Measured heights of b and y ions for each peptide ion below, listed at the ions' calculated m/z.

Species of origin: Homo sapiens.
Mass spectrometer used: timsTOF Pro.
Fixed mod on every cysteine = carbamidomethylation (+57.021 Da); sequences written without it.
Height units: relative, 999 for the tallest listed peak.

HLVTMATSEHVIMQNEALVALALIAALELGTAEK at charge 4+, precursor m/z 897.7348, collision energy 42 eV
448.240, int 290 <y4>;
505.262, int 440 <y5>;
603.800, int 435 <b11^2>;
618.346, int 311 <y6>;
653.344, int 328 <b6>;
660.342, int 483 <b12^2>;
747.388, int 999 <y7>;
789.892, int 424 <b14^2>;
846.913, int 301 <b15^2>;
860.472, int 274 <y8>;
911.435, int 671 <b16^2>;
931.509, int 532 <y9>;
946.953, int 403 <b17^2>;
970.466, int 113 <b9>;
1002.547, int 483 <y10>;
1003.495, int 618 <b18^2>;
1088.548, int 601 <b20^2>;
1115.631, int 370 <y11>;
1180.609, int 424 <b22^2>;
1299.752, int 258 <y13>

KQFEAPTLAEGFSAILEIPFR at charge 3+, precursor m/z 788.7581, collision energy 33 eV
419.240, int 377 <y3>;
458.250, int 551 <b8^2>;
532.324, int 410 <y4>;
586.801, int 120 <b11^2>;
604.309, int 136 <b5>;
660.335, int 748 <b12^2>;
661.367, int 328 <y5>;
689.872, int 55 <y12^2>;
739.370, int 540 <b14^2>;
774.451, int 999 <y6>;
802.409, int 382 <b7>;
887.535, int 562 <y7>;
916.501, int 584 <y17^2>;
958.572, int 628 <y8>;
986.531, int 502 <b9>;
1045.604, int 519 <y9>;
1115.573, int 273 <b10>;
1172.595, int 339 <b11>;
1249.694, int 186 <y11>

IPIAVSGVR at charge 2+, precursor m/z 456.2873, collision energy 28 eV
418.241, int 140 <y4>;
517.309, int 634 <y5>;
588.346, int 311 <y6>;
701.430, int 999 <y7>;
798.483, int 223 <y8>

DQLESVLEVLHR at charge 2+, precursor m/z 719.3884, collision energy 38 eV
244.093, int 579 <b2>;
312.178, int 680 <y2>;
357.177, int 999 <b3>;
425.262, int 517 <y3>;
486.219, int 376 <b4>;
524.330, int 729 <y4>;
573.251, int 439 <b5>;
653.373, int 362 <y5>;
672.320, int 531 <b6>;
766.457, int 970 <y6>;
785.404, int 121 <b7>;
865.525, int 430 <y7>;
952.557, int 314 <y8>;
1013.515, int 430 <b9>;
1081.600, int 357 <y9>;
1194.684, int 444 <y10>

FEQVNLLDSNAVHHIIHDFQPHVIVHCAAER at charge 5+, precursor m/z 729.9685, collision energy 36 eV
277.118, int 234 <b2>;
303.637, int 523 <y5^2>;
372.166, int 999 <y6^2>;
405.177, int 649 <b3>;
446.236, int 380 <y4>;
478.243, int 337 <y8^2>;
504.245, int 658 <b4>;
606.266, int 43 <y5>;
618.288, int 342 <b5>;
644.833, int 700 <y11^2>;
708.862, int 558 <y12^2>;
731.372, int 160 <b6>;
734.365, int 316 <b13^2>;
743.325, int 688 <y6>;
782.396, int 605 <y13^2>;
839.910, int 359 <y14^2>;
842.394, int 454 <y7>;
859.436, int 39 <b15^2>;
908.439, int 454 <y15^2>;
955.478, int 242 <y8>;
964.981, int 342 <y16^2>;
1021.523, int 411 <y17^2>;
1046.515, int 108 <b9>;
1054.546, int 225 <y9>;
1090.052, int 298 <y18^2>;
1158.582, int 138 <y19^2>;
1179.585, int 593 <b20^2>;
1191.605, int 108 <y10>;
1288.658, int 246 <y11>

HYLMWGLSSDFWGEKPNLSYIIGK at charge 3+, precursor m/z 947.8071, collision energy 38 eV
273.131, int 791 <b4^2>;
301.130, int 597 <b2>;
430.302, int 409 <y4>;
545.254, int 631 <b4>;
731.333, int 361 <b5>;
788.355, int 555 <b6>;
883.959, int 583 <y15^2>;
901.439, int 985 <b7>;
1004.578, int 389 <y9>;
1027.533, int 923 <y18^2>;
1149.084, int 742 <y20^2>;
1190.530, int 270 <b10>;
1214.604, int 402 <y21^2>;
1271.146, int 999 <y22^2>;
1318.737, int 576 <y12>;
1319.644, int 708 <b22^2>;
1337.598, int 659 <b11>

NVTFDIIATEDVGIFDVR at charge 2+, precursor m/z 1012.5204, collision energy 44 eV
462.235, int 233 <b4>;
536.283, int 746 <y4>;
577.262, int 725 <b5>;
649.367, int 719 <y5>;
690.346, int 999 <b6>;
706.388, int 903 <y6>;
803.430, int 479 <b7>;
805.457, int 561 <y7>;
874.467, int 383 <b8>;
920.484, int 438 <y8>;
975.515, int 479 <b9>;
1049.526, int 246 <y9>;
1150.574, int 294 <y10>;
1221.611, int 630 <y11>;
1334.695, int 691 <y12>

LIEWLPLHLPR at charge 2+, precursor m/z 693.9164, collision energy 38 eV
356.218, int 470 <b3>;
385.256, int 791 <y3>;
522.315, int 488 <y4>;
542.297, int 446 <b4>;
635.399, int 470 <y5>;
732.452, int 999 <y6>;
845.536, int 541 <y7>;
1002.577, int 500 <b8>;
1031.615, int 387 <y8>;
1160.657, int 719 <y9>

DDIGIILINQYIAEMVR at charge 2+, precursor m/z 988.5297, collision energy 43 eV
344.145, int 286 <b3>;
401.167, int 417 <b4>;
514.251, int 664 <b5>;
534.270, int 567 <y4>;
605.308, int 238 <y5>;
627.335, int 999 <b6>;
718.392, int 315 <y6>;
740.419, int 684 <b7>;
853.503, int 849 <b8>;
881.455, int 320 <y7>;
1009.514, int 306 <y8>;
1123.556, int 301 <y9>;
1236.641, int 383 <y10>;
1258.668, int 126 <b11>;
1349.725, int 209 <y11>;
1462.809, int 320 <y12>